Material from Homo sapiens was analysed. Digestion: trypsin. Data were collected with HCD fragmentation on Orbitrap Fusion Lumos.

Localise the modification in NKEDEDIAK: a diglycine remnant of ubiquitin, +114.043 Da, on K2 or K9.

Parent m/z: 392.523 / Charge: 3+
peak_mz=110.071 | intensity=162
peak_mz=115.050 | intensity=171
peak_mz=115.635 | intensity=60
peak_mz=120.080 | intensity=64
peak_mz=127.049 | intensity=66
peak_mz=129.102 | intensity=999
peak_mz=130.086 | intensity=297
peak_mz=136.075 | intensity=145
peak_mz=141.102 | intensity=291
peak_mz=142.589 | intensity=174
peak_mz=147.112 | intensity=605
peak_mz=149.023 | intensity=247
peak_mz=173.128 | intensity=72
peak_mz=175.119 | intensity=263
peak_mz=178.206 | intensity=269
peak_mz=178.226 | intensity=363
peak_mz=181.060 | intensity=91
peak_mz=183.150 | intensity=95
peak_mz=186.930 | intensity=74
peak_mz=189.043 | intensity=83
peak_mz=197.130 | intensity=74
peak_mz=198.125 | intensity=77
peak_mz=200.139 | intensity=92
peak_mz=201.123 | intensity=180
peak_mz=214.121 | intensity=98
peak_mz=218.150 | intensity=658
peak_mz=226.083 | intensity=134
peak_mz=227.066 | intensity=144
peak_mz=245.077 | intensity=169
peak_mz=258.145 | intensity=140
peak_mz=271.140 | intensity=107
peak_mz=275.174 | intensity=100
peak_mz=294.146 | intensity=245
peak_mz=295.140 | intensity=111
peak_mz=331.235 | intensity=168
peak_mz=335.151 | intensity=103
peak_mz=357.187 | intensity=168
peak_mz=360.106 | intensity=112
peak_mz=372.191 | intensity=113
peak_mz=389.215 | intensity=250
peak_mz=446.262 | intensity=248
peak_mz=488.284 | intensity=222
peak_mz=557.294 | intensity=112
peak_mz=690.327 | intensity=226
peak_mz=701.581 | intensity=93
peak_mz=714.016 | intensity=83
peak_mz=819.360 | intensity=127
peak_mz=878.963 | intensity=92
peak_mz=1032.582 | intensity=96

y1 at 147.112, y2 at 218.150 and y4 at 446.262 can be matched with the modification on K2, but not with it on K9. The site of modification is K2; the peptide is NK[GG]EDEDIAK.

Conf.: very strong, 99%
Peak labels:
y1	147.112
y2	218.150
y3	331.235
y4	446.262
y6	690.327
y7	819.360
b2	357.187
y1-H2O	129.102
y1-NH3	130.086
y2-H2O	200.139
y2-NH3	201.123
y5-H2O	557.294
DED internal	360.106